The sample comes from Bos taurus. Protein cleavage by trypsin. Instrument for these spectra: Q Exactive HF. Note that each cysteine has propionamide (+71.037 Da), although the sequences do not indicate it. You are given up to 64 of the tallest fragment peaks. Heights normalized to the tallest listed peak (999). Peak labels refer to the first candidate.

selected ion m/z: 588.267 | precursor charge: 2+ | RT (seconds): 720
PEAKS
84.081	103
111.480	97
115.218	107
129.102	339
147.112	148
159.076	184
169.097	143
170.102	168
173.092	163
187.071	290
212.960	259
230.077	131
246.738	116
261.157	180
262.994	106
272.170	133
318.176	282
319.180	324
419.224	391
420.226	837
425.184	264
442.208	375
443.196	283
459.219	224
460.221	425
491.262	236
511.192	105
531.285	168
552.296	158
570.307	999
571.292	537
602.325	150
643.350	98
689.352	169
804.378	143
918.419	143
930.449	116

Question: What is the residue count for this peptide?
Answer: Peptide length = 12 residues.

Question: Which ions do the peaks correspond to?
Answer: 159.08 [a2]; 187.07 [b2]; 272.17 [y2]; 531.29 [y5]; 602.33 [y6]; 689.35 [y7]; 804.38 [y8]; 918.42 [y9]

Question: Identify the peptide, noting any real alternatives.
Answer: DAANDSASTAPR, very strong

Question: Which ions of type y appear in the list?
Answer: y2, y5, y6, y7, y8 and y9.

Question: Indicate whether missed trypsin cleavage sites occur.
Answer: None present.

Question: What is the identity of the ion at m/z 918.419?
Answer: Peak at m/z 918.419, assigned y9: the last 9 residues (NDSASTAPR), charge 1+.

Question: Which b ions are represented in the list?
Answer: b2.